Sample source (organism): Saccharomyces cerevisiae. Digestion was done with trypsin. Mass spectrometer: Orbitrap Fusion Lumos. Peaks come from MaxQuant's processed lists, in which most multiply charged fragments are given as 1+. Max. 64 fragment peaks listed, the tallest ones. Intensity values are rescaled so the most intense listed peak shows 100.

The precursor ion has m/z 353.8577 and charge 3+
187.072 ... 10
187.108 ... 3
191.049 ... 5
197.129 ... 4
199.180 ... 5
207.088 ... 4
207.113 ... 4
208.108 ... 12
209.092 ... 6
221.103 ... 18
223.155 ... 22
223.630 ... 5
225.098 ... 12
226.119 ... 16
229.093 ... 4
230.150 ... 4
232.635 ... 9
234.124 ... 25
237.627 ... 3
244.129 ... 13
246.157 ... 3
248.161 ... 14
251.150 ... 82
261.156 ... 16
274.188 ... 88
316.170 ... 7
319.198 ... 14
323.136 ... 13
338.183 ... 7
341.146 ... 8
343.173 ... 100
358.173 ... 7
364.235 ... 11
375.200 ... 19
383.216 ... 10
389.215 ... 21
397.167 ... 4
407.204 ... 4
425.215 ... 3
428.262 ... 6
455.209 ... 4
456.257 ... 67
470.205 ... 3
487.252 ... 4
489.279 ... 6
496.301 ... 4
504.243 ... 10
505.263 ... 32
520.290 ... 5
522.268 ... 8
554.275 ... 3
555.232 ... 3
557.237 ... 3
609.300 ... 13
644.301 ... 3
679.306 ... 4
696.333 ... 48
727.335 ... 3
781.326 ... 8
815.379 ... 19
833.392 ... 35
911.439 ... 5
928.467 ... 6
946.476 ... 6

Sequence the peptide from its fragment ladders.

The 3+ precursor ion, m/z 353.8577, has neutral mass 1058.551 Da.

Reading from the C-terminal end, the y series starts at water plus a proton (19.018):
y2 261.156: +242.138 = a gap, perhaps E + L/I, or K + N
y3 375.200: +114.044 = N
y4 522.268: +147.068 = F
y5 609.300: +87.032 = S
y6 696.333: +87.033 = S
y7 833.392: +137.059 = H
y8 946.476: +113.084 = L/I
Interval from the last y ion to the full peptide (MH+): 113.08 = L/I

That gives LLHSSFN(242.138 Da); these steps do not settle the rest. Leu and Ile weigh the same, so both are written L.

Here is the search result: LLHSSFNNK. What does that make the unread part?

NK accounts for the 242.138 gap (calc. 242.138).
Calculated mass 1058.551 Da; observed 1058.551 Da.

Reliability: near certain, 99%
Identified fragments: 199.180 a2, 244.129 y2-NH3, 261.156 y2, 338.183 int LHS, 358.173 y3-NH3, 364.235 b3, 375.200 y3, 425.215 int LHSS, 520.290 b5-H2O, 522.268 y4, 609.300 y5, 679.306 y6-NH3, 696.333 y6, 815.379 y7-H2O, 833.392 y7, 928.467 y8-H2O, 946.476 y8